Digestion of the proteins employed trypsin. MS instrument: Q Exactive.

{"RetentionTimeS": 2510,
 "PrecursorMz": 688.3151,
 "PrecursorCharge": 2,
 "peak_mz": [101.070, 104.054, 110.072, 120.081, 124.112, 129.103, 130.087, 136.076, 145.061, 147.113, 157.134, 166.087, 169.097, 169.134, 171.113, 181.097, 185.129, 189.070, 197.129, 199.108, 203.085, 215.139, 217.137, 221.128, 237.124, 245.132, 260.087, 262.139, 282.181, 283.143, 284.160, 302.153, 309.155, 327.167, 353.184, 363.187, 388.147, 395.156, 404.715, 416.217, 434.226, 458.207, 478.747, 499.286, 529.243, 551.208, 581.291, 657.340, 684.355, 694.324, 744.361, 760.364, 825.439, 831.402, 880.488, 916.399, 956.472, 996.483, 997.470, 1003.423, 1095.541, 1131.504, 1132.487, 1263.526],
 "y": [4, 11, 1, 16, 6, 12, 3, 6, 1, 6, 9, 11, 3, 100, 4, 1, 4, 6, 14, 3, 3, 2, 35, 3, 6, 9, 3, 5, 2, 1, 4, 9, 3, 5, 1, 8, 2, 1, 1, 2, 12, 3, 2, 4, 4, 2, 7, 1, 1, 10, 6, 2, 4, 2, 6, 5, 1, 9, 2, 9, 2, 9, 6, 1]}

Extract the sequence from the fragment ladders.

The precursor has m/z 688.3151 and charge 2+, which gives a neutral mass of 1374.616 Da.

Here is the y series, read from the C-terminus and starting from water plus a proton (19.018):
y1 147.113: +128.095 = K
y2 262.139: +115.026 = D
y3 363.187: +101.048 = T
y4 434.226: +71.039 = A
y5 581.291: +147.065 = F
y6 744.361: +163.070 = Y
y8 916.399: +172.038 = a gap consistent with D + G
y9 1003.423: +87.024 = S
Delta mass, final y ion to intact peptide (MH+): 372.20 = residues not identified by this step

The b ions, taken from the N-terminus, build up from a proton (1.007):
b2 245.132: +244.125 = a gap consistent with F + P, or L/I + M
b3 302.153: +57.021 = G

Given the precursor mass, the b ion at 302.153 and the y ion at 1003.423 break bonds that are 71.05 apart: A

Reading, N- to C-terminus: <gap 244.125>GAS<gap 172.038>YFATDK (unresolved stretches are given as masses).

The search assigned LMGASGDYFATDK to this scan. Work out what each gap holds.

- LM: calculated 244.125, observed 244.125
- GD: calculated 172.048, observed 172.038
Its calculated mass is 1374.613 Da, and the precursor gives 1374.616.

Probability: 99%
Annotation: 104.054 Imm-M, 120.081 Imm-F, 129.103 y1-H2O, 130.087 y1-NH3, 136.076 Imm-Y, 147.113 y1, 217.137 a2, 245.132 b2, 260.087 internal SGD, 262.139 y2, 302.153 b3, 363.187 y3, 416.217 y4-H2O, 434.226 y4, 581.291 y5, 744.361 y6, 916.399 y8, 1003.423 y9, 1131.504 y11